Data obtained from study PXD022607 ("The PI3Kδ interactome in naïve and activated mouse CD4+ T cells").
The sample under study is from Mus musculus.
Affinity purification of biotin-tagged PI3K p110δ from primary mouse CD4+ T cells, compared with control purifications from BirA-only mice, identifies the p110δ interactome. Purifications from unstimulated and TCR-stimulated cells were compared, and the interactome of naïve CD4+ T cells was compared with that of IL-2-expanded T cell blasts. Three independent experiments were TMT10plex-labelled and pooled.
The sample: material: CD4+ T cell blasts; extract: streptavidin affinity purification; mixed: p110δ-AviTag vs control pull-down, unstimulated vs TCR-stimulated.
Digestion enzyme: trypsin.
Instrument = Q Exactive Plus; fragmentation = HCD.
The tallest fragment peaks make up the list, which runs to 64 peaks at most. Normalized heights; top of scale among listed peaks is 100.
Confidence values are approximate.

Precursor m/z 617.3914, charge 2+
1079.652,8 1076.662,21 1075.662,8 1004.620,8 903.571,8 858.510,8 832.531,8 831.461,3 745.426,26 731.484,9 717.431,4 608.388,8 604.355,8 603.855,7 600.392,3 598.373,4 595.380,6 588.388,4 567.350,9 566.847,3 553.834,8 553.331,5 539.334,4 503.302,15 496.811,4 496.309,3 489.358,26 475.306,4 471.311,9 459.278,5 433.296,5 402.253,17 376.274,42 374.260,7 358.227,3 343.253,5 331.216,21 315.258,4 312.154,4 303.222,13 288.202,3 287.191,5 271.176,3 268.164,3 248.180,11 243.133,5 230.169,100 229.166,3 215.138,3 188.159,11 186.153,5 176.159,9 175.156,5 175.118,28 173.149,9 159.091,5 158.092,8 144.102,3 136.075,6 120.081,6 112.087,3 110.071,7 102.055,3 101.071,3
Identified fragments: y1 +K(+229.16) (376.274), y2 +I (489.358), y4 +LE (731.484), y5 +T (832.531), y6 +A (903.571), b1 +(+229.16)-T (331.216), b2 +A (402.253), b3 +T (503.302), b5 +LE (745.426), b6 +I (858.510), y3-H2O (600.392), b4-H2O (598.373), a1 (303.222), a2 (374.260), a3 (475.306), a5 (717.431), p-H2O^2+ (608.388), Imm-E (102.055), intact tag (230.169)
Candidate sequences:
- (+229.16)-TATLEIK(+229.16) (98%)
Molecular formula: C50[13C]8H102N10[15N]2O16 | Monoisotopic mass: 1232.7746 Da | Matched intensity: 54% | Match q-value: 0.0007 | Taxon: Mus musculus | Measured neutral mass: 1232.768 Da | Order not fixed by the main ion series: L4-E5